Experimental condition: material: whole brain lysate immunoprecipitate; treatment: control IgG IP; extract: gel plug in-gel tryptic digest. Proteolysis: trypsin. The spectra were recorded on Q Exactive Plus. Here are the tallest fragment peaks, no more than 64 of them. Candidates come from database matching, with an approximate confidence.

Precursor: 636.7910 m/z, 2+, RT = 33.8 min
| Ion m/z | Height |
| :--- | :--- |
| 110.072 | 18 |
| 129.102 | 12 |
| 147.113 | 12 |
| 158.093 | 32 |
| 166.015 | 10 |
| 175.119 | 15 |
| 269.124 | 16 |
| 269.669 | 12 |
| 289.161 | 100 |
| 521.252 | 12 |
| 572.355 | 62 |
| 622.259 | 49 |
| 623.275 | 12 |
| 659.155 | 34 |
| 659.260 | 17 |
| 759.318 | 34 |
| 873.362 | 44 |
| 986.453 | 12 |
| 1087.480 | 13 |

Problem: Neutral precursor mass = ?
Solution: A neutral mass of 1271.567 Da follows from (m/z − 1.00728) × 2.

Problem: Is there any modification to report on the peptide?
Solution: Modifications to report: none.

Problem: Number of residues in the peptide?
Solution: Residues: 11.

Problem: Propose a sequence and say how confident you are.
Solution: NATLNHMSDNR 0.99

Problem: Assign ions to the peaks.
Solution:
- 289.161: y2+
- 622.259: y5+
- 873.362: y7+
- 759.318: y6+
- 158.093: a2+
- 110.072: immonium H
- 269.124: b3-H2O+
- 175.119: y1+
- 1087.480: y9+
- 986.453: y8+